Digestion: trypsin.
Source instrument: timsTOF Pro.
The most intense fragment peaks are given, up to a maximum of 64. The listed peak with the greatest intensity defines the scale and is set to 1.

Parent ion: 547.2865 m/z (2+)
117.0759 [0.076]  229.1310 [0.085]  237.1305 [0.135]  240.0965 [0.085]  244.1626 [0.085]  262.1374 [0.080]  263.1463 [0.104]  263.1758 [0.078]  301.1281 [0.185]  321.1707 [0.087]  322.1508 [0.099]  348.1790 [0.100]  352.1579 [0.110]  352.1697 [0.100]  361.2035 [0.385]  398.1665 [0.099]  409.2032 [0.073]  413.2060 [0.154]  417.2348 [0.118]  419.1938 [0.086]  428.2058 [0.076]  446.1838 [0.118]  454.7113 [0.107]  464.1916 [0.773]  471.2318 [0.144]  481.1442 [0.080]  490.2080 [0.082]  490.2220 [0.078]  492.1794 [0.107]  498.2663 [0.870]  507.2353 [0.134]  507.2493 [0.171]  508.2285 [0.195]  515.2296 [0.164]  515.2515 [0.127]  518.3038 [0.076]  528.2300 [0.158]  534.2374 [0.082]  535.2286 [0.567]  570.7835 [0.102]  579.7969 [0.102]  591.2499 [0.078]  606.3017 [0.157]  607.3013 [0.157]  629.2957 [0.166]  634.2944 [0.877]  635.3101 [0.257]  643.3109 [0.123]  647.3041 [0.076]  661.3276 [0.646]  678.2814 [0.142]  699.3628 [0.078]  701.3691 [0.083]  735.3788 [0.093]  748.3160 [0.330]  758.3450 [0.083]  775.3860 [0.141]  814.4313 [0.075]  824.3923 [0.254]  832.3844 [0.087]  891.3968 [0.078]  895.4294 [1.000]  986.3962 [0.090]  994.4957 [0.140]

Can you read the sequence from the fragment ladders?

The precursor ion (m/z 547.2865, charge 2+) has a neutral mass of 1092.558 Da.

y ions: C-terminus first, starting mass water plus a proton (19.018):
y2 262.1374: +243.1196 = a gap that could be D + K, or G + W, or R + S
y3 361.2035: +99.0661 = V
y4 498.2663: +137.0628 = H
y5 661.3276: +163.0613 = Y
y6 824.3923: +163.0647 = Y
y7 895.4294: +71.0371 = A
y8 994.4957: +99.0663 = V
Whole peptide (MH+) minus the last y ion: 99.07 = V

Putting the steps together: VVAYYHV{243.1196}. This is not a full sequence.

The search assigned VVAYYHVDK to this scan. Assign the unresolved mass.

243.1196 = DK (calculated 243.122)
Whole peptide: calculated 1092.560 Da, measured 1092.558.

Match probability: 0.99
What each peak is: {"y2+": 262.1374, "y3+": 361.2035, "y4+": 498.2663, "y5+": 661.3276, "y6+": 824.3923, "y7+": 895.4294, "y8+": 994.4957, "y5-H2O+": 643.3109, "b7-H2O+": 814.4313, "int(HVD)": 352.1579, "int(AYY)": 398.1665, "int(YYH)": 464.1916, "int(AYYH)": 535.2286}